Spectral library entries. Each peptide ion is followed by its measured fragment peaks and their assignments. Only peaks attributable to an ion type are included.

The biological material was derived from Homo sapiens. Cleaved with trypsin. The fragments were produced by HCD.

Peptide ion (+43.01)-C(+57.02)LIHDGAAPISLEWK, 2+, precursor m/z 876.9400
129.102 56 y1-H2O
130.086 40 y1-NH3
147.113 68 y1
159.092 69 imm W
173.128 15 int IS-CO
176.049 15 a1
183.112 9 int IS-H2O
201.124 15 int IS
204.044 91 b1
240.135 10 int AAP
253.093 33 int HD
316.166 15 y2-NH3
317.128 100 b2
333.192 81 y2
381.150 9 int HDGA
430.215 17 b3
444.222 17 y3-H2O
462.235 11 y3
540.306 12 int PISLE
810.365 30 b7
872.487 49 y7
881.389 58 b8
1071.580 31 y10
1160.547 10 b11-H2O
1186.611 39 y11
1323.677 27 y12
Estimated confidence: 0.99